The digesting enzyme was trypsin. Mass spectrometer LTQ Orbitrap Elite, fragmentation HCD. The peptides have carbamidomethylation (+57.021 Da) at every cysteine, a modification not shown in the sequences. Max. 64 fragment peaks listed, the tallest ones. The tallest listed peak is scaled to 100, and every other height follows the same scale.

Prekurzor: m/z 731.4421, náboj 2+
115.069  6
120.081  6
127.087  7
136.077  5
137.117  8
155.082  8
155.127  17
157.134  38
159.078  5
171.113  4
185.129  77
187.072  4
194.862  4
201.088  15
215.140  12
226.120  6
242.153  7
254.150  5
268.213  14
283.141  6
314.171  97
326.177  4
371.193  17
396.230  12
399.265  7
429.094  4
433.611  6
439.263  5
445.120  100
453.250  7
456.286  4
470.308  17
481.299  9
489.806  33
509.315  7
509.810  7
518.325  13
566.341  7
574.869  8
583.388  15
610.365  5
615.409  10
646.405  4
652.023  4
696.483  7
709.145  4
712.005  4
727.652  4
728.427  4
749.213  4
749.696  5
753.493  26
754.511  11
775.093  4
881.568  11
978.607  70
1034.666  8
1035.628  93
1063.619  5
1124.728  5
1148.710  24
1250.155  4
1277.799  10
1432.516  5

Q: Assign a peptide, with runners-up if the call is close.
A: LAELGPQGLITTLK(+8) (99%)

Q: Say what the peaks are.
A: 155.127 = y1 | 268.213 = y2 | 470.308 = y4 | 583.388 = y5 | 696.483 = y6 | 753.493 = y7 | 881.568 = y8 | 978.607 = y9 | 489.806 = y9^2 | 1035.628 = y10 | 518.325 = y10^2 | 1148.710 = y11 | 574.869 = y11^2 | 185.129 = b2 | 314.171 = b3 | 137.117 = y1-H2O | 481.299 = y9-NH3^2 | 509.315 = y10-H2O^2 | 509.810 = y10-NH3^2 | 566.341 = y11-NH3^2 | 157.134 = a2 | 127.087 = int. GP-CO | 155.082 = int. GP | 171.113 = int. LG | 201.088 = int. AE | 215.140 = int. IT | 226.120 = int. PQ | 283.141 = int. GPQ | 371.193 = int. AELG

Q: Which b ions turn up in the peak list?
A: b2 and b3.

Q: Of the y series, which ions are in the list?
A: y1, y2, y4, y5, y6, y7, y8, y9, y10 and y11.

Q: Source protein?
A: Methionyl-tRNA formyltransferase (fmt, Q8X8F1), residues 172 to 185.